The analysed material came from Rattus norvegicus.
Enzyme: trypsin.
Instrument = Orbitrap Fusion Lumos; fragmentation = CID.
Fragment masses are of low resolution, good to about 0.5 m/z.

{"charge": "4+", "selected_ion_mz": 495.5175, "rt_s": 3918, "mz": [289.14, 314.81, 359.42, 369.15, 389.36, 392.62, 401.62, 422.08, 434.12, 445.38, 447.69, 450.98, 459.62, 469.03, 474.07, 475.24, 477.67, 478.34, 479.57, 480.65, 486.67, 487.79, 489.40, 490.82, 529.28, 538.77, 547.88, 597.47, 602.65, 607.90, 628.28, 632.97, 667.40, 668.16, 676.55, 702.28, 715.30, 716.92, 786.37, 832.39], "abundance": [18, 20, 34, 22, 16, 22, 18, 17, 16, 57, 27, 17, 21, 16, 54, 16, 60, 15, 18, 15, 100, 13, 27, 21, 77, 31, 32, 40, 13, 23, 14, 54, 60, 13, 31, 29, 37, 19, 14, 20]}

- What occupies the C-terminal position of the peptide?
  Arginine, symbol R.

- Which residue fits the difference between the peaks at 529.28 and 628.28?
  Peak-to-peak difference 99.00; matches valine (V), residue mass 99.07.

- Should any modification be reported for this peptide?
  Yes. Reportable: a TMT 6/10/11-plex tag on the N-terminus and carbamidomethylation on C13.

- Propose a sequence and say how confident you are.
  [+229.1629]-RNSGHIVTVASVC[+57.0215]GHR
Chance of being right: 0.99

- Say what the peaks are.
  y3 +GHR (369.15), y4 +C[+57.0215] (529.28), y5 +V (628.28), y5^2 (314.81), y6 +S (715.30), y7 +A (786.37), b6^2 (447.69), b8^2 +VT (547.88), b9^2 +V (597.47), b10^2 +A (632.97), b11^2 +S (676.55), b12-H2O^2 (716.92)

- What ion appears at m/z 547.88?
  It is b8^2 at m/z 547.88: the first 8 residues (RNSGHIVT), charge 2+.

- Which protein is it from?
  17-beta-hydroxysteroid dehydrogenase 13 (Hsd17b13, Q5M875), residues 162 to 177.